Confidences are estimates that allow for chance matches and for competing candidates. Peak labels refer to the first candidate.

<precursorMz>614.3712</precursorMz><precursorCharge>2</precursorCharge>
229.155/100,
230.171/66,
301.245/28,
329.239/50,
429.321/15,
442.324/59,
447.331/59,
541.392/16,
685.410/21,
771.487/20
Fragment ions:
m/z 229.155: y_2 +PI
m/z 329.239: b_1 +[+229.1629]-V
m/z 442.324: b_2 +I
m/z 541.392: b_3 +V
m/z 771.487: b_5 +TE
m/z 301.245: a_1
m/z 230.171: tag ion
Top candidate: [+229.1629]-VIVTEIDPI [secure, 99%]
Modifications: a TMT 6/10/11-plex tag on the N-terminus
Precursor error: -3.8 ppm
Explained intensity: 78%
Cleavages seen: 5 of 8
Species: Danio rerio
Peptide ends: one end was not made by the enzyme
Order taken from the database: T4-E5, I6-D7, P8-I9

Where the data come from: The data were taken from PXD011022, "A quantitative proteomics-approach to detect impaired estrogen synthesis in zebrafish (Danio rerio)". Species of origin: Danio rerio. Experimental condition: material: liver; time: 21 days exposure. enzyme=trypsin. Spectra were acquired on Q Exactive.